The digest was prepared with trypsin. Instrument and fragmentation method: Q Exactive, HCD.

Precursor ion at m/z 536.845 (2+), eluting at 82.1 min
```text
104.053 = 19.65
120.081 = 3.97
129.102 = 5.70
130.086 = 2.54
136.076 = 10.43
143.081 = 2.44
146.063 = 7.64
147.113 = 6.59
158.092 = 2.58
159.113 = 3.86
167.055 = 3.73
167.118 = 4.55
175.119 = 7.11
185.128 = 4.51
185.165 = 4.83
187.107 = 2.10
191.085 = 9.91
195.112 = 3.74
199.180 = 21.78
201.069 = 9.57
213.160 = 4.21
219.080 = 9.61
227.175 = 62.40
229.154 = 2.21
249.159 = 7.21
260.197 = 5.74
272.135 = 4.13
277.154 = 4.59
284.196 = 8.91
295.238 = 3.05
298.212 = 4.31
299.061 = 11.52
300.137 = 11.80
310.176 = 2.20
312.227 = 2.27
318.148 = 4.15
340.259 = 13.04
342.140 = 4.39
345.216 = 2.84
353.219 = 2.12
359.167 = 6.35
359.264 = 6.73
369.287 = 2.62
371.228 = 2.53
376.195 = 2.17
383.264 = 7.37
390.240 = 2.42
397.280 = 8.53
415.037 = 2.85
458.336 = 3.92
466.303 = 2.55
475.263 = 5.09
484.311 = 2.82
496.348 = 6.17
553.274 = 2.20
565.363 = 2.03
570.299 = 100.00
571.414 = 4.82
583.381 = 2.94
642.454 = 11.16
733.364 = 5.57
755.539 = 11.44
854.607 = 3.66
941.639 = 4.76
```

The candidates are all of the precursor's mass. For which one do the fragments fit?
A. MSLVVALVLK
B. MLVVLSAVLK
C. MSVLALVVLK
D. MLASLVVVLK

Option: C; peptide: MSVLALVVLK.

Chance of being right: 0.99
Matched peaks: {"104.05": "immonium M", "129.10": "y1-H2O", "130.09": "y1-NH3", "147.11": "y1", "191.09": "a2", "201.07": "b2-H2O", "219.08": "b2", "260.20": "y2", "284.20": "VLA internal", "298.21": "LAL internal", "300.14": "b3-H2O", "312.23": "LVV internal", "318.15": "b3", "359.26": "y3", "371.23": "SVLA internal", "383.26": "ALVV internal", "397.28": "VLAL internal", "458.34": "y4", "571.41": "y5", "642.45": "y6", "755.54": "y7", "854.61": "y8", "941.64": "y9"}